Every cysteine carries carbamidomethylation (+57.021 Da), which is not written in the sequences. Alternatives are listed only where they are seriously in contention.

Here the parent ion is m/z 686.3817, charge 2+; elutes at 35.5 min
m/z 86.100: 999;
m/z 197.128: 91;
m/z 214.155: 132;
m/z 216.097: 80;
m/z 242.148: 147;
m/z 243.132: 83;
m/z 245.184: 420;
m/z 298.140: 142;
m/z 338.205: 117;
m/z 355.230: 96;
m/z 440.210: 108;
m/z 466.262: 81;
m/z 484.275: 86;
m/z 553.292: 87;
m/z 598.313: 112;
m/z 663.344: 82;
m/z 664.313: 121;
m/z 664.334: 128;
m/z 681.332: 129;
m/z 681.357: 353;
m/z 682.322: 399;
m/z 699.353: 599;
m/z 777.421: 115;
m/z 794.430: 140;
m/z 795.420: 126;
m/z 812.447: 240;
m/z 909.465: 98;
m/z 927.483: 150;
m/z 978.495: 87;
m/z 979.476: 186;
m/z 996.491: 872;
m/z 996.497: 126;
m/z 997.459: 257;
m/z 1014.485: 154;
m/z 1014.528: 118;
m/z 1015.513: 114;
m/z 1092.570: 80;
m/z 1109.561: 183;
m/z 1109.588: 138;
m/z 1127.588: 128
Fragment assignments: 245.184 = y(2)+, 242.148 = b(2)+, 355.230 = b(3)+, 484.275 = b(4)+, 598.313 = b(5)+, 699.353 = b(6)+, 812.447 = b(7)+, 927.483 = b(8)+, 1014.485 = b(9)+, 1127.588 = b(10)+, 338.205 = b(3)-NH3+, 466.262 = b(4)-H2O+, 681.357 = b(6)-H2O+, 794.430 = b(7)-H2O+, 795.420 = b(7)-NH3+, 909.465 = b(8)-H2O+, 996.497 = b(9)-H2O+, 997.459 = b(9)-NH3+, 1109.588 = b(10)-H2O+, 214.155 = a(2)+
Suggested sequence: QILENTIDSLIL, 0.99
Calculated mass: 1370.7657 Da; Error: -12.3 ppm; Bond coverage: 9 of 11; Order taken from the database: Q1-I2

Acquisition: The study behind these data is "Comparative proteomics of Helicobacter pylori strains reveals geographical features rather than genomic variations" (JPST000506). The sample: organism: Helicobacter pylori. The peptides come from proteins digested with trypsin.